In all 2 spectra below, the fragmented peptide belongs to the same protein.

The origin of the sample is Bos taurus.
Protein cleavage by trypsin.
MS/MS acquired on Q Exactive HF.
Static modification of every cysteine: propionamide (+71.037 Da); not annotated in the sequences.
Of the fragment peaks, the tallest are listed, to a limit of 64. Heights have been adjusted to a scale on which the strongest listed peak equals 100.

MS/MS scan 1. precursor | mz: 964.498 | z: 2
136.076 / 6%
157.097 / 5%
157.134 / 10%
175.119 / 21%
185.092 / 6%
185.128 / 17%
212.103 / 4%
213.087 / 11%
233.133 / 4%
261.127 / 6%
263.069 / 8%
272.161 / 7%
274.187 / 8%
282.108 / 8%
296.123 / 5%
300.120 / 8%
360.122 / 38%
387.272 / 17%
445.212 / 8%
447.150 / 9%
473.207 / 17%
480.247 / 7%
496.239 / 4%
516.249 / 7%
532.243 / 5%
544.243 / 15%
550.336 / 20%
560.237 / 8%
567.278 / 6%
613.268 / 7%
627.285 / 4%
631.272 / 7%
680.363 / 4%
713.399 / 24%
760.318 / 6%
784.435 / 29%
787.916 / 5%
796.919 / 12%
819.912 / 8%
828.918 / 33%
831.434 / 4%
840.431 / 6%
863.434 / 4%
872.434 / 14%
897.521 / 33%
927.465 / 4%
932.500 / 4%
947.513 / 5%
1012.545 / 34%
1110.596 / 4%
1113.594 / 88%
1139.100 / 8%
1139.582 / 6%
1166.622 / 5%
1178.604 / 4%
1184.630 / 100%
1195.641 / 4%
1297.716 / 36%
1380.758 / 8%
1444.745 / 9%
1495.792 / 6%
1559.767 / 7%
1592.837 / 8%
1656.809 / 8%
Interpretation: ALSPDM[Oxidation]LATDLAYYLVR, probability 0.99
Fragment ions:
175.119 → y1
274.187 → y2
387.272 → y3
550.336 → y4
713.399 → y5
784.435 → y6
897.521 → y7
1012.545 → y8
1113.594 → y9
1184.630 → y10
1297.716 → y11
1444.745 → y12
1559.767 → y13
828.918 → y14²⁺
872.434 → y15²⁺
185.128 → b2
272.161 → b3
631.272 → b6
1166.622 → y10-H2O
1380.758 → y12-CH4SO
1592.837 → y14-CH4SO
796.919 → y14-CH4SO²⁺
819.912 → y14-H2O²⁺
840.431 → y15-CH4SO²⁺
863.434 → y15-H2O²⁺
567.278 → b6-CH4SO
613.268 → b6-H2O
680.363 → b7-CH4SO
157.134 → a2
932.500 → prec-CH4SO²⁺
157.097 → int. SP-CO
185.092 → int. SP
213.087 → int. PD
233.133 → int. M[Oxidation]L-CO
261.127 → int. M[Oxidation]L
263.069 → int. DM[Oxidation]
282.108 → int. SPD-H2O
300.120 → int. SPD
360.122 → int. PDM[Oxidation]
473.207 → int. PDM[Oxidation]L
544.243 → int. PDM[Oxidation]LA
136.076 → Y immonium

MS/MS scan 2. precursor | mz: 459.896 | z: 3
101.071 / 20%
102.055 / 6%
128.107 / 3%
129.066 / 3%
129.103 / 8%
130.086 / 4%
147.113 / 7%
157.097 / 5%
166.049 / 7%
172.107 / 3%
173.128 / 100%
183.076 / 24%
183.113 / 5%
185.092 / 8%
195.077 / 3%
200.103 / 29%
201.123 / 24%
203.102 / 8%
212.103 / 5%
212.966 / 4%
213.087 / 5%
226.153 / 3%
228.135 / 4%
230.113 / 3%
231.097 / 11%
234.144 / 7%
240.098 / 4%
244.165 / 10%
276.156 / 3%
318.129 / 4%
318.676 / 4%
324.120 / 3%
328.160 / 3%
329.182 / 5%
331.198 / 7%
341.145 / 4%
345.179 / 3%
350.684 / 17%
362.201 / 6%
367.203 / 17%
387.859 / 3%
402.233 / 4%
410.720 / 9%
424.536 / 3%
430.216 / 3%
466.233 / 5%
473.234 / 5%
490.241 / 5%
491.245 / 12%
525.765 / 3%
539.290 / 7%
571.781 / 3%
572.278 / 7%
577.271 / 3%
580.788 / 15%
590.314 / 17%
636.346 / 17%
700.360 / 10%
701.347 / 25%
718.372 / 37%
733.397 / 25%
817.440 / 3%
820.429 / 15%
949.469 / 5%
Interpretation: AQQTESPPHASPK, probability 0.99
Fragment ions:
147.113 → y1
244.165 → y2
331.198 → y3
402.233 → y4
539.290 → y5
636.346 → y6
318.676 → y6²⁺
733.397 → y7
367.203 → y7²⁺
820.429 → y8
410.720 → y8²⁺
949.469 → y9
525.765 → y10²⁺
200.103 → b2
328.160 → b3
129.103 → y1-H2O
130.086 → y1-NH3
226.153 → y2-H2O
157.097 → y3-H2O²⁺
466.233 → y9-H2O²⁺
580.788 → y11-H2O²⁺
183.076 → b2-NH3
172.107 → a2
318.129 → int. TES
490.241 → int. PPHAS
101.071 → Q immonium
102.055 → E immonium

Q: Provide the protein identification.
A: Argininosuccinate lyase (ASL, Q3SZJ0).

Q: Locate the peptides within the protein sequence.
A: ALSPDMLATDLAYYLVR (363-379), AQQTESPPHASPK (461-473).

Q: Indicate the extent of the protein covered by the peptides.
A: The peptides cover 30 of the 473 residues, i.e. 6%.